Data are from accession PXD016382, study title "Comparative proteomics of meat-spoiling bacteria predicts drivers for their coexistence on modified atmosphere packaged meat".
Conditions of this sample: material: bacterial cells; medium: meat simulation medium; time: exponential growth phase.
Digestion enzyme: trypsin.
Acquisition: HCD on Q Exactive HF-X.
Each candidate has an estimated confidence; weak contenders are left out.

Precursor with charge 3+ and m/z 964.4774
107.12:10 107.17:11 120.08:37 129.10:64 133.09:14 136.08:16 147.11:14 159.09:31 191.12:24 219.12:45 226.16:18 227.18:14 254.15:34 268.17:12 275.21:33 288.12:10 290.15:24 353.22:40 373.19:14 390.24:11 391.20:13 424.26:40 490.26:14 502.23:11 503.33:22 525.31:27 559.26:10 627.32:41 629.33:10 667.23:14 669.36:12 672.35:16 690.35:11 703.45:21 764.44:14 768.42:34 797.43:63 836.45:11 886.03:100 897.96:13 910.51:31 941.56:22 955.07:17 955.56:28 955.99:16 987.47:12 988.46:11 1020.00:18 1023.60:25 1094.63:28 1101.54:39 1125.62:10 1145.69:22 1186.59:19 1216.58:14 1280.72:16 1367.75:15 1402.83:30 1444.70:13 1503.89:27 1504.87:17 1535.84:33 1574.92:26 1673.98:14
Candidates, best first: {"FAATEGLYEDSGDPASWALLGIHDVEK": "very high"}
Modifications: none; Molecular formula: C130H191N31O44; Intensity explained: 50%; Backbone bonds with an ion: 17 of 26; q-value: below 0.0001
Matched peaks: y1-H2O (129.10) | y7 (797.43) | b2 (219.12) | y5 (627.32) | y20^2+ (1101.54) | imm F (120.08) | y14^2+ (768.42) | y14 (1535.84) | imm W (159.09) | y8 (910.51) | y10 (1094.63) | y9 (1023.60) | a2 (191.12) | b3 (290.15) | y22^2+ (1186.59) | y19^2+ (1020.00) | y11 (1280.72) | imm Y (136.08) | b7-H2O (672.35) | y12 (1367.75) | y1 (147.11) | y4 (490.26) | internal LL (227.18) | b4-H2O (373.19) | y17^2+ (897.96) | b4 (391.20) | b5-H2O (502.23) | b7 (690.35) | b6-H2O (559.26) | internal TEG (288.12)